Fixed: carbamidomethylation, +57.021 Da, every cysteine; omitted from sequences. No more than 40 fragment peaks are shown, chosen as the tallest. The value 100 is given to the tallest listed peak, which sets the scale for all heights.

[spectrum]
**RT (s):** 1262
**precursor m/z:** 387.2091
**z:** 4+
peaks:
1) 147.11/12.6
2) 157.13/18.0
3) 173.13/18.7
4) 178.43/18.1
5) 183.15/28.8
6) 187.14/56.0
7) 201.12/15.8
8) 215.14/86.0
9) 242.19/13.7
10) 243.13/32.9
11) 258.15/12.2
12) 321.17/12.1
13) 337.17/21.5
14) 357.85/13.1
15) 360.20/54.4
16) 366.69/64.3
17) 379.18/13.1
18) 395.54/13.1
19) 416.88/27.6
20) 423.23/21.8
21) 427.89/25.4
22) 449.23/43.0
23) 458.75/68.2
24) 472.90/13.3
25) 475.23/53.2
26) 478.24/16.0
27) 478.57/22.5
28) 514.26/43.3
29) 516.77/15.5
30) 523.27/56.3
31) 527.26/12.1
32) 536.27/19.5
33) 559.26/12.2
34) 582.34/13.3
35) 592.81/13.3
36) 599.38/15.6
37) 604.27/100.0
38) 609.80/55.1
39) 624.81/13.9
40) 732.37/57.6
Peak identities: [(147.11, "y1"), (187.14, "a2"), (201.12, "y2-17"), (215.14, "b2"), (258.15, "y3-17"), (360.20, "y7^2+"), (516.77, "y10^2+"), (582.34, "y6"), (609.80, "y12^2+")]
Peptide call: LTIGEGQQHHLGGAK
Probability: 90%
PTMs: none
Chemical formula: C66H108N22O21
Precursor error: +0.9 ppm
Intensity explained: 26%
Protein: Fibrinogen gamma chain (FGG, P02679)
Residues whose order the peaks leave open: L1-T2, G4-E5, G6-Q8, H10-A14

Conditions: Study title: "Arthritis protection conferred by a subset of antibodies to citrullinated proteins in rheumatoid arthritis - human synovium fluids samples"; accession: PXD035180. The sample is from Homo sapiens. Immunoprecipitated proteins in 2 M urea, reduced with DTT, alkylated with iodoacetamide, digested with LysC then trypsin, C18 desalted. Label-free nanoLC 80 min gradient on Orbitrap Fusion Lumos. Experimental condition: material: synovial fluid, immunoprecipitated; clinical group: rheumatoid arthritis. The protein sample was treated with trypsin for digestion. For these measurements the instrument was Orbitrap Fusion Lumos and fragmentation was done by HCD.